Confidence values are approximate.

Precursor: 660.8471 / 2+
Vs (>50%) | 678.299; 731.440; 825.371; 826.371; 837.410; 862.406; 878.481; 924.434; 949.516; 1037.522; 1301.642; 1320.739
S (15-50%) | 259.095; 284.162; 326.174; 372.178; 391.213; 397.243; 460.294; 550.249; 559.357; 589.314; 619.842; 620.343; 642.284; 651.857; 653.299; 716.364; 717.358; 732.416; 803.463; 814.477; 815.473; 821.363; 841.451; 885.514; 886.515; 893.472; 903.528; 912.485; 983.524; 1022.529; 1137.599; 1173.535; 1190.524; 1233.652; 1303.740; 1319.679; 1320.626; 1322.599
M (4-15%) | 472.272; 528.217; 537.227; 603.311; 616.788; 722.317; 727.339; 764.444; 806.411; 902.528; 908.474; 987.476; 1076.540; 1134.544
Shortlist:
1) SPVLVFQC(+71.04)NSR (confidence 0.99)
Modifications: propionamide on C8
Chemical formula: C57H93N17O17S
Calculated mass: 1319.6656 Da
Share of listed intensity explained: 23%
Bonds covered: 6 of 10
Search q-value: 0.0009
Measured neutral mass: 1319.680 Da
Order taken from the database: P2-V3, C8-R11
Marked peaks: b3 at 284.162; b4 at 397.243; y4 at 550.249; y5 at 678.299; y6 at 825.371; y6+i at 826.371; y7 at 924.434; y8 at 1037.522; y10 at 1233.652

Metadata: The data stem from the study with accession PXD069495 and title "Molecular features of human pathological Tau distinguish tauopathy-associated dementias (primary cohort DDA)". The analysed material came from Homo sapiens. The sample: material: cerebral cortex; clinical group: Alzheimer disease; extract: sarkosyl-insoluble fraction. Peptides were produced with trypsin as the protease. Spectrometer: timsTOF Pro.